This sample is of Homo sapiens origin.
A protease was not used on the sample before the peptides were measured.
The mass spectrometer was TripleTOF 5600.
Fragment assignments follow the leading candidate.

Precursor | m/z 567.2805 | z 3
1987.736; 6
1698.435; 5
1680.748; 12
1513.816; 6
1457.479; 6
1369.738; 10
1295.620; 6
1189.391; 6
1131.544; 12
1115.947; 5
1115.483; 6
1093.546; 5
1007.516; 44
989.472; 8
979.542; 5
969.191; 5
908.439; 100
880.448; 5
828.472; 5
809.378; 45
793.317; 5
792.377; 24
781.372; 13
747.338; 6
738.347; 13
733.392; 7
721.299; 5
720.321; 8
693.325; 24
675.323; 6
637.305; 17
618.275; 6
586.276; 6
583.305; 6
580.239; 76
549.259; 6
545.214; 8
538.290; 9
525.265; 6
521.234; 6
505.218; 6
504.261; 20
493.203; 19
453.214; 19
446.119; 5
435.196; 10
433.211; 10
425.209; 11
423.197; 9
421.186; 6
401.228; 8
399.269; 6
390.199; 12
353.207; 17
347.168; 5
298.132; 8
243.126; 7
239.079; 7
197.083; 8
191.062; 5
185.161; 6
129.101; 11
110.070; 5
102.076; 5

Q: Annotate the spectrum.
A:
Imm-H: 110.070
y7^2: 347.168
y4: 390.199
int HIGD: 423.197
b4-18: 435.196
b4: 453.214
y5: 493.203
b10^2: 504.261
y6: 580.239
y7-18: 675.323
y7: 693.325
b7-18: 720.321
b7: 738.347
y8: 792.377
b8: 809.378
a9: 880.448
b9: 908.439
b10: 1007.516

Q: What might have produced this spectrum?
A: DLSHIGDAVVISCAKDG
Confidence: very strong, 99%

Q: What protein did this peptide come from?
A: Proliferating cell nuclear antigen (PCNA, P12004), residues 150 to 166.

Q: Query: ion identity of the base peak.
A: m/z 908.439 is identified as b9, representing the first 9 residues (DLSHIGDAV), charge 1+.

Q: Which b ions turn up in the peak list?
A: b4, b7, b8, b9 and b10.

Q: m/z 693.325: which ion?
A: The peak at m/z 693.325 is y7: the last 7 residues (ISCAKDG), charge 1+.